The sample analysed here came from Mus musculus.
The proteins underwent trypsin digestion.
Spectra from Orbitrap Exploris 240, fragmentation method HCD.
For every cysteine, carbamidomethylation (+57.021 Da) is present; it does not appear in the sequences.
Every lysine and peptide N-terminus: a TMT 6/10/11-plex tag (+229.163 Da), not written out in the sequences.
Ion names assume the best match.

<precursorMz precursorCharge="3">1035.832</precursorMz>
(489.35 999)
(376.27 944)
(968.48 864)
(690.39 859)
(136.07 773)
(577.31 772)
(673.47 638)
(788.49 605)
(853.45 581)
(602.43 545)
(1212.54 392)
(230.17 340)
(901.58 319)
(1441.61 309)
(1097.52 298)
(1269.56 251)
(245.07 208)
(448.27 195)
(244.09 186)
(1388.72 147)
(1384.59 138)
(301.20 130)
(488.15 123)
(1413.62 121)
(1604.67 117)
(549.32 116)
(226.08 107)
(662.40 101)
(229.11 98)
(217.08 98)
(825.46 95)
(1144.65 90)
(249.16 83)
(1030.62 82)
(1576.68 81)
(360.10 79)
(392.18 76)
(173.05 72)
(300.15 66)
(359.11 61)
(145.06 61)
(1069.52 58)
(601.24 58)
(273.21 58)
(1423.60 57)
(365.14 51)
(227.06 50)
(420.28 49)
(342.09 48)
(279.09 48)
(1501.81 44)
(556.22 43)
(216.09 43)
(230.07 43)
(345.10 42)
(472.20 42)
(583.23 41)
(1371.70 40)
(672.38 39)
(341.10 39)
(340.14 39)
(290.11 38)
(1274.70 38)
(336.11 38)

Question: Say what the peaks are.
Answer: 376.27 is y1+ +K, 489.35 is y2+ +L, 602.43 is y3+ +L, 673.47 is y4+ +A, 788.49 is y5+ +D, 901.58 is y6+ +L, 1030.62 is y7+ +E, 1144.65 is y8+ +N, 1388.72 is y10+ +DE, 1501.81 is y11+ +I, 301.20 is b1+ +A, 448.27 is b2+ +F, 577.31 is b3+ +E, 690.39 is b4+ +L, 853.45 is b5+ +Y, 968.48 is b6+ +D, 1097.52 is b7+ +Q(+0.98), 1212.54 is b8+ +D, 1269.56 is b9+ +G, 1384.59 is b10+ +N(+0.98), 1441.61 is b11+ +G, 1604.67 is b12+ +Y, 1371.70 is y10-NH3+, 672.38 is b4-H2O+, 1423.60 is b11-H2O+, 273.21 is a1+, 420.28 is a2+, 549.32 is a3+, 662.40 is a4+, 825.46 is a5+, 1069.52 is a7+, 1413.62 is a11+, 1576.68 is a12+, 145.06 is int DG-CO, 173.05 is int DG, 216.09 is int EN-CO, 217.08 is int DQ(+0.98)-CO, 226.08 is int EN-H2O, 229.11 is int ID, 230.07 is int GN(+0.98)G, 244.09 is int EN, 245.07 is int DQ(+0.98), 279.09 is int YD, 300.15 is int LDA, 336.11 is int N(+0.98)GY, 341.10 is int DEN-H2O, 345.10 is int DGN(+0.98)G, 359.11 is int DEN, 360.10 is int DQ(+0.98)D, 392.18 is int LYD, 472.20 is int IDEN, 488.15 is int DENE, 136.07 is imm. Y, 230.17 is intact tag

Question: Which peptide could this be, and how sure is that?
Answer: AFELYDQ(+0.98)DGN(+0.98)GYIDENELDALLK - 0.99

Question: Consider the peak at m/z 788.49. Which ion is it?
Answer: That's y5+ at m/z 788.49, in other words the last 5 residues (DALLK), charge 1+.

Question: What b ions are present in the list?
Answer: b1, b2, b3, b4, b5, b6, b7, b8, b9, b10, b11 and b12.